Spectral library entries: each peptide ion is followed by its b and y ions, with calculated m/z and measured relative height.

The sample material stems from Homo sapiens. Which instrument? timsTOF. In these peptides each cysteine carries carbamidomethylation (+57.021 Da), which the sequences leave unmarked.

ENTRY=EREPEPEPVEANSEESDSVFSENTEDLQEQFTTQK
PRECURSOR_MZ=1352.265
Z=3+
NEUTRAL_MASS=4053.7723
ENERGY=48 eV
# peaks
286.151 = 43 (b2)
376.219 = 30 (y3)
477.267 = 39 (y4)
624.335 = 46 (y5)
752.394 = 43 (y6)
797.355 = 62 (b14(2+))
867.384 = 35 (b7)
905.392 = 35 (b16(2+))
972.945 = 59 (y16(2+))
1009.495 = 59 (y8)
1055.956 = 100 (b19(2+))
1065.995 = 15 (y18(2+))
1129.490 = 38 (b20(2+))
1237.606 = 27 (y10)
1294.549 = 44 (b23(2+))
1366.649 = 59 (y11)

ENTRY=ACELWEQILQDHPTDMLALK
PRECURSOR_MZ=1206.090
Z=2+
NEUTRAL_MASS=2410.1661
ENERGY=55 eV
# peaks
444.318 = 69 (y4)
474.202 = 100 (b4)
690.385 = 70 (y6)
888.486 = 34 (y8)
917.382 = 24 (b7)
1025.545 = 21 (y9)
1268.630 = 24 (y11)

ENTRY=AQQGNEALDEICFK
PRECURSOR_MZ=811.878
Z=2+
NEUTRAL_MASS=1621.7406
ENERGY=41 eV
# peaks
454.212 = 100 (y3)
499.226 = 89 (b5)
567.296 = 40 (y4)
628.269 = 89 (b6)
696.339 = 60 (y5)
811.365 = 83 (y6)
812.390 = 80 (b8)
924.450 = 38 (y7)
927.417 = 35 (b9)
995.487 = 63 (y8)
1124.529 = 68 (y9)
1169.543 = 74 (b11)
1238.572 = 84 (y10)
1295.594 = 23 (y11)
1423.652 = 24 (y12)
1476.642 = 11 (b13)

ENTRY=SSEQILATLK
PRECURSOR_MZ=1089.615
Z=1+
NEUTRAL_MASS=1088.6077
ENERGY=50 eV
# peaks
432.173 = 43 (b4)
545.257 = 100 (b5)
545.366 = 79 (y5)
658.450 = 67 (y6)
729.378 = 71 (b7)
786.508 = 75 (y7)
830.425 = 87 (b8)

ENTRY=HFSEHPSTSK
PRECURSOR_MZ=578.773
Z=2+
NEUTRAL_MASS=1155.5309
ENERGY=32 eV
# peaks
234.145 = 17 (y2)
285.135 = 18 (b2)
335.193 = 18 (y3)
372.167 = 10 (b3)
422.225 = 42 (y4)
501.209 = 38 (b4)
519.277 = 100 (y5)
638.268 = 90 (b5)
656.336 = 37 (y6)
735.321 = 11 (b6)
785.379 = 33 (y7)
822.353 = 7 (b7)
872.411 = 98 (y8)
923.401 = 12 (b8)
1010.433 = 16 (b9)
1019.479 = 66 (y9)

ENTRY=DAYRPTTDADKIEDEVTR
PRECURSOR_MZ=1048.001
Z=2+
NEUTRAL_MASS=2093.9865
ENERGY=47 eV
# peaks
619.305 = 41 (y5)
704.336 = 42 (b6)
920.411 = 11 (b8)
989.526 = 100 (y8)
1106.475 = 35 (b10)
1175.590 = 48 (y10)

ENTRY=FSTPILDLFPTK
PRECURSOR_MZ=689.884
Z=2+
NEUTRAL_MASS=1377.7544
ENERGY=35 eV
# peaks
345.213 = 40 (y3)
492.282 = 43 (y4)
605.366 = 100 (y5)
720.393 = 37 (y6)
833.477 = 92 (y7)
946.561 = 53 (y8)
1043.614 = 60 (y9)
1144.661 = 50 (y10)

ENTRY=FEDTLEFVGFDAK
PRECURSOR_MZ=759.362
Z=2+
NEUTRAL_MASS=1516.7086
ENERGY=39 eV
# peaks
277.118 = 54 (b2)
333.177 = 87 (y3)
392.145 = 100 (b3)
480.245 = 66 (y4)
493.193 = 58 (b4)
537.267 = 7 (y5)
606.277 = 41 (b5)
636.335 = 87 (y6)
735.320 = 80 (b6)
783.404 = 61 (y7)
912.446 = 86 (y8)
981.456 = 7 (b8)
1025.530 = 54 (y9)
1126.578 = 28 (y10)
1241.605 = 60 (y11)
1370.647 = 20 (y12)

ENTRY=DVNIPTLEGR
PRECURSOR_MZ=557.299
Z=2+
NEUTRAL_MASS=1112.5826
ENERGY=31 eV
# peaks
215.103 = 12 (b2)
232.140 = 12 (y2)
329.146 = 17 (b3)
442.230 = 14 (b4)
474.267 = 10 (y4)
575.315 = 23 (y5)
640.330 = 14 (b6)
672.367 = 100 (y6)
753.414 = 23 (b7)
785.452 = 13 (y7)
882.457 = 9 (b8)
899.495 = 14 (y8)

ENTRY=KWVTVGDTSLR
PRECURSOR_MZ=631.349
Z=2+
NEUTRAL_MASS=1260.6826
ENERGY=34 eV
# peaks
315.182 = 31 (b2)
414.250 = 23 (b3)
476.283 = 43 (y4)
515.298 = 30 (b4)
591.310 = 26 (y5)
614.366 = 38 (b5)
648.331 = 38 (y6)
747.400 = 37 (y7)
786.414 = 39 (b7)
848.447 = 88 (y8)
947.516 = 100 (y9)
1133.595 = 22 (y10)

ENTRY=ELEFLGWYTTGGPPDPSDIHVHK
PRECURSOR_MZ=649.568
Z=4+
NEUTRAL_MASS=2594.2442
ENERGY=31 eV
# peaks
372.177 = 30 (b3)
466.751 = 63 (y8(2+))
519.245 = 59 (b4)
520.299 = 47 (y4)
572.791 = 65 (y10(2+))
621.317 = 72 (y11(2+))
649.828 = 34 (y12(2+))
678.339 = 100 (y13(2+))
689.350 = 50 (b6)
728.863 = 17 (y14(2+))
779.386 = 62 (y15(2+))
875.430 = 31 (b7)
932.495 = 13 (y8)
1038.493 = 52 (b8)
1047.522 = 35 (y9)
1112.545 = 41 (y20(2+))
1139.541 = 33 (b9)
1241.627 = 14 (y11)